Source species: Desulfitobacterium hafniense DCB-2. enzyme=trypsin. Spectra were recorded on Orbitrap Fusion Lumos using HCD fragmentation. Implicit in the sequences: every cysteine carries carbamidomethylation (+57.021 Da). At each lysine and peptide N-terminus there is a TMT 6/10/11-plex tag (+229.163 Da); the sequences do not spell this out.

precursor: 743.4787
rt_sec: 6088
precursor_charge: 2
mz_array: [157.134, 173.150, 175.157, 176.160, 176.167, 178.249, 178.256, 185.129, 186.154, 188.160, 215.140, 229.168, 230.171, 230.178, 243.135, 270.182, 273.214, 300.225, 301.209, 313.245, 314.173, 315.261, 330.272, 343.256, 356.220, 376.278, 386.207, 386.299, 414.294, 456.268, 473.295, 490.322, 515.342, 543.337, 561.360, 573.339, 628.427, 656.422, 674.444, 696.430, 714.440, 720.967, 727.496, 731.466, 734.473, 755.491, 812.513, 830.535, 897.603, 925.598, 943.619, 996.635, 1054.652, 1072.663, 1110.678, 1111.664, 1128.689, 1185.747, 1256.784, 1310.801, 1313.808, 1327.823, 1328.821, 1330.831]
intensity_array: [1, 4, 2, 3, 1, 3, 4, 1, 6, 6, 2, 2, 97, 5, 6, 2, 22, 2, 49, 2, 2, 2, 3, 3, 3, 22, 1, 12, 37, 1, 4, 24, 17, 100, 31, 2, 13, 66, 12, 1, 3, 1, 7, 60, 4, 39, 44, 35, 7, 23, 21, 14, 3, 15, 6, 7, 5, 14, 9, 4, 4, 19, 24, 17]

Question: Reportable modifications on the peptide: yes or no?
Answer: None to report.

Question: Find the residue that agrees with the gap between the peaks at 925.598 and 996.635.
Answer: Difference 71.037, in line with alanine (A) (residue mass 71.037).

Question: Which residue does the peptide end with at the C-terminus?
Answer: K = lysine.

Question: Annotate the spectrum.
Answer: 157.134 [internal LA-CO], 185.129 [internal LA], 215.140 [internal LE-CO], 230.171 [intact tag], 243.135 [internal LE], 270.182 [internal LVG], 273.214 [a1], 301.209 [b1], 356.220 [internal LEL], 376.278 [y1], 386.299 [a2], 414.294 [b2], 473.295 [y2-NH3], 490.322 [y2], 515.342 [a3], 543.337 [b3], 561.360 [y3], 628.427 [a4], 656.422 [b4], 674.444 [y4], 714.440 [y5-NH3], 727.496 [a5], 731.466 [y5], 734.473 [p-H2O++], 755.491 [b5], 812.513 [b6], 830.535 [y6], 897.603 [a7], 925.598 [b7], 943.619 [y7], 996.635 [b8], 1054.652 [y8-H2O], 1072.663 [y8], 1110.678 [b9], 1185.747 [y9]

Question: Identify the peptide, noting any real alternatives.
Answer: ALELVGLANK [confident]

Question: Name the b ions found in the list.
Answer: b1, b2, b3, b4, b5, b6, b7, b8 and b9.

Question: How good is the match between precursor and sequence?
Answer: Referenced to the computed m/z of 743.4739, the error is +6.5 ppm.

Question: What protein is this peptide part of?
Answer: Cell division ATP-binding protein FtsE (ftsE, B8FYY5), residues 121 to 130.

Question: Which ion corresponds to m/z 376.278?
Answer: At m/z 376.278 the ion is y1, which denotes the last residue (K), charge 1+.